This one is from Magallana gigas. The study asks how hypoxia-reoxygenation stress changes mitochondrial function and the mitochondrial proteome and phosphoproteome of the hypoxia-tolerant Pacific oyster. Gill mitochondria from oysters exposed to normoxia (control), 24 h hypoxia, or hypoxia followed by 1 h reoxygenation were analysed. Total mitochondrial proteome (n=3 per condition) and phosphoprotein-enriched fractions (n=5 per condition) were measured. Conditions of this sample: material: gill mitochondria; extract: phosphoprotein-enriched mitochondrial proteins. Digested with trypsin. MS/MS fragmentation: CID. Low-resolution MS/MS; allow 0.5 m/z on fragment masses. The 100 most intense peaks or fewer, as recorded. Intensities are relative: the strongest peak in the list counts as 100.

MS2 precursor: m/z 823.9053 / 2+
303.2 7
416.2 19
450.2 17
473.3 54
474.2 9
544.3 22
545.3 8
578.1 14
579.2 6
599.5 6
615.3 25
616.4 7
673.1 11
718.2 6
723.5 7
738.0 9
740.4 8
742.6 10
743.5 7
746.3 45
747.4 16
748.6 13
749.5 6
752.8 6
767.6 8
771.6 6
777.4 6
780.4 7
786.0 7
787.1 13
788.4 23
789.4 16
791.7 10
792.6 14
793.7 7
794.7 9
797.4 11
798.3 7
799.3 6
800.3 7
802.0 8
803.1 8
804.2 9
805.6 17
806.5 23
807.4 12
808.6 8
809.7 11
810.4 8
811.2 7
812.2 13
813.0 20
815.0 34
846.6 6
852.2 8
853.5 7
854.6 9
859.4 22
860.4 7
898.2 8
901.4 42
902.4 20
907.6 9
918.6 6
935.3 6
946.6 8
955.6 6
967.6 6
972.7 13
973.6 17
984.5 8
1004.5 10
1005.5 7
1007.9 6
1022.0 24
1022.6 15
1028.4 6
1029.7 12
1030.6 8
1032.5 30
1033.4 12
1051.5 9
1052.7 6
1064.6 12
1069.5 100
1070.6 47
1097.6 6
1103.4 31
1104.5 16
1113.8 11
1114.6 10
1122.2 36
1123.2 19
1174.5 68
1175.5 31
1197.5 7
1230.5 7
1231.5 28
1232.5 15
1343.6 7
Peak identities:
| m/z | ion |
|---|---|
| 416.2 | y_4 |
| 473.3 | y_5 |
| 544.3 | y_6 |
| 615.3 | y_7 |
| 746.3 | y_8 |
| 859.4 | y_9 |
| 1069.5 | y_11 |
| 673.1 | y_13^2 |
| 303.2 | b_2 |
| 450.2 | b_3 |
| 578.1 | b_4 |
| 788.4 | b_6 |
| 901.4 | b_7 |
| 1032.5 | b_8 |
| 1103.4 | b_9 |
| 1174.5 | b_10 |
| 1231.5 | b_11 |
| 955.6 | y_10-NH3 |
| 1051.5 | y_11-H2O |
| 1004.5 | a_8 |
| 815.0 | precursor-H2O^2 |
| 474.2 | y_5 iso1 |
| 545.3 | y_6 iso1 |
| 579.2 | b_4 iso1 |
| 616.4 | y_7 iso1 |
| 747.4 | y_8 iso1 |
| 860.4 | y_9 iso1 |
| 902.4 | b_7 iso1 |
| 1033.4 | b_8 iso1 |
| 1052.7 | y_11-H2O iso1 |
| 1070.6 | y_11 iso1 |
| 1104.5 | b_9 iso1 |
| 1175.5 | b_10 iso1 |
| 1232.5 | b_11 iso1 |
Sequence: [+42.0106]-MEFQPIIMAAGPGSR (prob. 99%)
PTMs: acetylation on the N-terminus
Molecular formula: C72H115N19O21S2
Calculated mass: 1645.7956 Da
Precursor error: +0.3 ppm
Cleavages seen: 9 of 14
Neutral mass: 1645.796 Da
Order not shown by the fragments: M1-E2, P5-I6, P12-R15